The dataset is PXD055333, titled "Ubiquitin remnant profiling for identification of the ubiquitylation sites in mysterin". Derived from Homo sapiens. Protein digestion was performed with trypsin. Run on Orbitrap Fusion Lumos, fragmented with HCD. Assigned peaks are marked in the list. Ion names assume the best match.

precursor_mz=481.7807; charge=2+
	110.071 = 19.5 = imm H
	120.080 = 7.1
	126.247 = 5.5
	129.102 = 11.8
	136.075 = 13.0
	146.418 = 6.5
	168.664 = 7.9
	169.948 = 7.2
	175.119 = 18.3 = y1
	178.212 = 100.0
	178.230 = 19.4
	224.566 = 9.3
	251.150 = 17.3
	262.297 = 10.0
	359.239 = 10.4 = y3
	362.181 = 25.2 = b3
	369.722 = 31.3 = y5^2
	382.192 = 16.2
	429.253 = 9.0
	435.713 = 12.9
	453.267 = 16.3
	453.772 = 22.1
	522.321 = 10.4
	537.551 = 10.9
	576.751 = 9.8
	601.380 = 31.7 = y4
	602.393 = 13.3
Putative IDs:
#1 [-17.0265]-QLHK[+114.0429]ALR	98%
Modified residues: cyclisation to pyroglutamate on the N-terminus and a diglycine remnant of ubiquitin on K4
Formula: C42H71N15O11
Theoretical neutral mass: 961.5457 Da
Precursor error: +1.1 ppm
Intensity explained: 29%
Bond coverage: 4 of 6
Protein: DNA primase large subunit (PRIM2, P49643)
Taxon: Homo sapiens
Order taken from the database: Q1-L2, A5-L6